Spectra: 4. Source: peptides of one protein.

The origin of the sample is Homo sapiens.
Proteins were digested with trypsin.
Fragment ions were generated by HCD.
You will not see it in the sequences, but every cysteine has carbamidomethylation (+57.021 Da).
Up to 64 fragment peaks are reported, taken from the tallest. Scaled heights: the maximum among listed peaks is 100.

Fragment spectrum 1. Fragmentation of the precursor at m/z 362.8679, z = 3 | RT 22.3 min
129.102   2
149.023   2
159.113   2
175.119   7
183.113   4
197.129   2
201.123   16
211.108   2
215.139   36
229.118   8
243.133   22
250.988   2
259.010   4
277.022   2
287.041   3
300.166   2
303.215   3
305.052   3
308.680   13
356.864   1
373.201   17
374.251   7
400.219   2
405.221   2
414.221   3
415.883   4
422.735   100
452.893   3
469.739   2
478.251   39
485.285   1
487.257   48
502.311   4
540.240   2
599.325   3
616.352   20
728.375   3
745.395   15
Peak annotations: 422.735 [y7++], 487.257 [y8++], 478.251 [y8-H2O++], 215.139 [a2+], 243.133 [b2+], 616.352 [y5+], 373.201 [y6++], 201.123 [internal EV-CO], 745.395 [y6+], 308.680 [y5++], 229.118 [internal EV], 374.251 [y3+], 175.119 [y1+], 502.311 [y4+], 599.325 [y5-NH3+], 303.215 [y2+], 728.375 [y6-NH3+], 414.221 [y7-NH3++], 211.108 [internal EV-H2O], 300.166 [y5-NH3++], 485.285 [y4-NH3+], 356.864 [prec-H2O+++]
Suggested sequence: LEVENQAKR
Posterior probability: 0.99

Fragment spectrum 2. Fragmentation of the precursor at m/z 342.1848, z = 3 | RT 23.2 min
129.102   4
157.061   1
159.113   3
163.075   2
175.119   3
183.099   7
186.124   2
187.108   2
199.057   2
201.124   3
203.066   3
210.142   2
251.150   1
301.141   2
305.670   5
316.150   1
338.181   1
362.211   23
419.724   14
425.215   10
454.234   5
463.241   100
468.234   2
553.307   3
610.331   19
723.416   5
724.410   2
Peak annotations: 463.241 [y8++], 362.211 [y6++], 610.331 [y5+], 419.724 [y7++], 425.215 [y3+], 454.234 [b5-H2O+], 305.670 [y5++], 723.416 [y6+], 553.307 [y4+], 159.113 [a2+], 203.066 [internal SD], 175.119 [y1+], 186.124 [internal GK], 187.108 [b2+], 338.181 [y2+], 316.150 [internal SDL]
Suggested sequence: VSDLGKSYR
Posterior probability: 0.99

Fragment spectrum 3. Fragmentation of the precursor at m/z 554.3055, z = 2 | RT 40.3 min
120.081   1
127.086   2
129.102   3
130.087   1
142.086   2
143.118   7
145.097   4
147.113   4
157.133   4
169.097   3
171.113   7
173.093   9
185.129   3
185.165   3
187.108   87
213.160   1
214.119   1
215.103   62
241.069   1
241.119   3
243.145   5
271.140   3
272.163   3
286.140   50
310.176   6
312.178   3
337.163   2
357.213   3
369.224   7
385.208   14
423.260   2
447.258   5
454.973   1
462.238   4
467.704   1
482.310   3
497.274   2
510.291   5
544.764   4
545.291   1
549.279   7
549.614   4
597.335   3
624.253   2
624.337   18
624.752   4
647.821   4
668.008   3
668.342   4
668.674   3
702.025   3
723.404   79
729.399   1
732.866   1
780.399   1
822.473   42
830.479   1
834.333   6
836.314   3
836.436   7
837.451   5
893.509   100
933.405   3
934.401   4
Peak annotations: 893.509 [y8+], 187.108 [a2+], 723.404 [y6+], 215.103 [b2+], 286.140 [b3+], 822.473 [y7+], 624.337 [y5+], 385.208 [b4+], 143.118 [internal VA-CO], 171.113 [internal VA], 310.176 [y2+], 510.291 [y4+], 447.258 [y8++], 147.113 [y1+], 357.213 [a4+], 129.102 [y1-H2O+], 423.260 [y3+], 214.119 [internal VN], 130.087 [y1-NH3+]
Suggested sequence: N[Deamidated]VAVVNSLYK
Posterior probability: 0.99

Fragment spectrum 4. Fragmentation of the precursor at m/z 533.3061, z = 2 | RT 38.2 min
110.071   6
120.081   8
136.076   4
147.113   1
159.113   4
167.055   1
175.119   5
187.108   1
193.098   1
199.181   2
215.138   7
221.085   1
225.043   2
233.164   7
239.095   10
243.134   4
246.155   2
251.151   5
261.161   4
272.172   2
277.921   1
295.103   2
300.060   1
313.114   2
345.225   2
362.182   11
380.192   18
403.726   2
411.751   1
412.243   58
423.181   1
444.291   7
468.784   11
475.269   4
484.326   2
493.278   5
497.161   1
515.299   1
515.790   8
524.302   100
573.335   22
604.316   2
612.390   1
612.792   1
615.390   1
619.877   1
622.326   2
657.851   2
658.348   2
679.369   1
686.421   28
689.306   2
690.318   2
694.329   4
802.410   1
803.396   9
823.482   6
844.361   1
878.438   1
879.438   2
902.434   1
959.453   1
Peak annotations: 524.302 [prec-H2O++], 412.243 [y7++], 686.421 [y6+], 573.335 [y5+], 380.192 [b3+], 362.182 [b3-H2O+], 468.784 [y8++], 444.291 [y4+], 215.138 [a2+], 110.071 [Imm-H], 823.482 [y7+], 493.278 [b4+], 175.119 [y1+], 251.151 [internal LH], 475.269 [b4-H2O+], 243.134 [b2+], 345.225 [y3+], 604.316 [b5-H2O+], 403.726 [y7-NH3++], 246.155 [y2+], 622.326 [b5+]
Suggested sequence: ELHLQ[Deamidated]VVAR
Posterior probability: 0.99

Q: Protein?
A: Conserved oligomeric Golgi complex subunit 5 (COG5, Q9UP83).

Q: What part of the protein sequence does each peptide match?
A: ELHLQVVAR (105-113), LEVENQAKR (237-245), NVAVVNSLYK (577-586), VSDLGKSYR (740-748).

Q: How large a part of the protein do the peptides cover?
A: They cover 37 of 860 residues (4%).